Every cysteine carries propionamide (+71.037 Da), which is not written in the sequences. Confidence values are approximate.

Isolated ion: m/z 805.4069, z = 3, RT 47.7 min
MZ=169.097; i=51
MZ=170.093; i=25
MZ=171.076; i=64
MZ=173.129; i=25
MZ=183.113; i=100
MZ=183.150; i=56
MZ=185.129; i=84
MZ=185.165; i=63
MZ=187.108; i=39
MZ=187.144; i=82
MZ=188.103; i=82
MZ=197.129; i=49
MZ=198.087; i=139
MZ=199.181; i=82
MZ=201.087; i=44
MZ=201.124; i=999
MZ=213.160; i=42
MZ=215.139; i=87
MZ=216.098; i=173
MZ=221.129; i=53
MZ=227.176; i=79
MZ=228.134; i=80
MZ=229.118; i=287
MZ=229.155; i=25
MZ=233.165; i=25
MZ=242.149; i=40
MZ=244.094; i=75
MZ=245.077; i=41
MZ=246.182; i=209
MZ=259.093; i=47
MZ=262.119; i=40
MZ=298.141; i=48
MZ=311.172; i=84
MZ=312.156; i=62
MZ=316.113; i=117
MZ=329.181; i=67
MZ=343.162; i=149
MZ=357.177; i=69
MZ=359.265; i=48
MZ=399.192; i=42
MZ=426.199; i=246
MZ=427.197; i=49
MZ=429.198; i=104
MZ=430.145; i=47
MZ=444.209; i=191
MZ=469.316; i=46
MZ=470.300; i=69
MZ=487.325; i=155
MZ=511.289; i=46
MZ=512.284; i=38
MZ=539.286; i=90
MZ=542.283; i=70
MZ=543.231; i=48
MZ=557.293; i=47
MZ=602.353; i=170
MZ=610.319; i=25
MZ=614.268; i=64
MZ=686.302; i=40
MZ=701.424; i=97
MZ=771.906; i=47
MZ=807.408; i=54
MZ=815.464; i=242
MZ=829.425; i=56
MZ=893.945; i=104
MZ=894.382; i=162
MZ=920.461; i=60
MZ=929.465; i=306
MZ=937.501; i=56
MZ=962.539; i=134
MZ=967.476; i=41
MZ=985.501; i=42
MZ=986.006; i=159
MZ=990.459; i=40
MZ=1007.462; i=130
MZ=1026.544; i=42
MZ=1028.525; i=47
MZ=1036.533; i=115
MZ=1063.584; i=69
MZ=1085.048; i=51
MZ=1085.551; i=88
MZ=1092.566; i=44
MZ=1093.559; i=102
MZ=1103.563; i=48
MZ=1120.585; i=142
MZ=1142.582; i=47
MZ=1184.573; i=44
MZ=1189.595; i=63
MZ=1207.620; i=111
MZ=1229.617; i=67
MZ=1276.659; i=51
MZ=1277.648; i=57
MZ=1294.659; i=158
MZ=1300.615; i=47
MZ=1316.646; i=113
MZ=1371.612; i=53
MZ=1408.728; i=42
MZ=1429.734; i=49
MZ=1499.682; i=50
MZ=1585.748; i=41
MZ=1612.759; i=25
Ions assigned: -
Best hit: unknown
Precursor neutral mass: 2413.199 Da

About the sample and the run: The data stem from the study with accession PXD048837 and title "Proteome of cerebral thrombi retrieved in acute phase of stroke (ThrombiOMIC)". The sample analysed here came from Homo sapiens. Sample details: material: cerebral thrombus; clinical group: acute ischemic stroke with large vessel occlusion; treatment: mechanical thrombectomy; extract: gel portion 130-40 kDa, in-gel tryptic digest. The proteins were cleaved with trypsin. Fragment spectra were generated by HCD and measured on Q Exactive.